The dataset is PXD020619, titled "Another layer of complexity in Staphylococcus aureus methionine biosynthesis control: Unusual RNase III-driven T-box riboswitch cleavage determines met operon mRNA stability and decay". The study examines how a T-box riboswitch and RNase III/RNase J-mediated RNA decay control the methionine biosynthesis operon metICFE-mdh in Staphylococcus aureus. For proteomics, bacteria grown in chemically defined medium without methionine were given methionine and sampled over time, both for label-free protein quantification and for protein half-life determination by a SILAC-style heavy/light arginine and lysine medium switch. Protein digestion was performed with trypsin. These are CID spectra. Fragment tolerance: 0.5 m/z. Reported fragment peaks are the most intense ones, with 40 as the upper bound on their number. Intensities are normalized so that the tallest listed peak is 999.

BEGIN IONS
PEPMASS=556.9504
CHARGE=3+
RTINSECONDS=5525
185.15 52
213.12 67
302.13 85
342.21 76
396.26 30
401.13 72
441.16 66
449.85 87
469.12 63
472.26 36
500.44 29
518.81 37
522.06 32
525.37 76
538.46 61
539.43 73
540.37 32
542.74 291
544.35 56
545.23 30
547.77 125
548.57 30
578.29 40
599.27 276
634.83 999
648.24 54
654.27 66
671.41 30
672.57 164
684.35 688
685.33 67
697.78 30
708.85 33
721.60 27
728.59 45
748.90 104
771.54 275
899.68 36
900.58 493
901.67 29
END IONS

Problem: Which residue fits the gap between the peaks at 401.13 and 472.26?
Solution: Gap of 71.13 observed, consistent with residue mass 71.04 for alanine (A).

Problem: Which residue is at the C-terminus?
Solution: K = lysine.

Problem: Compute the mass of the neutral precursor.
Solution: Subtract 1.00728 from the m/z and multiply the result by 3: 1667.829 Da.

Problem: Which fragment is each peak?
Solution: y10++ (634.83), y11++ or b12++ (684.35), y8++ (542.74), y9++ (599.27), y6 (771.54), y12++ or b13-H2O++ (748.90), b8++ (449.85), y2 or b3 (302.13), b4 (401.13), b5 (472.26)

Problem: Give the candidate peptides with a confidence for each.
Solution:
1. DGEVALFR[+10.0083]PEENFK[+8.0142] (confidence 99%)

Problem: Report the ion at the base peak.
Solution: m/z 634.83 is due to y10++, that is, the last 10 residues (ALFRPEENFK), charge 2+.

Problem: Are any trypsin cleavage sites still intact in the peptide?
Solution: Count: 0.

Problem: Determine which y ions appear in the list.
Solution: y6, y8, y9 and y10.

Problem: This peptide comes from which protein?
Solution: Probable branched-chain-amino-acid aminotransferase (ilvE, P63512), residues 79 to 92.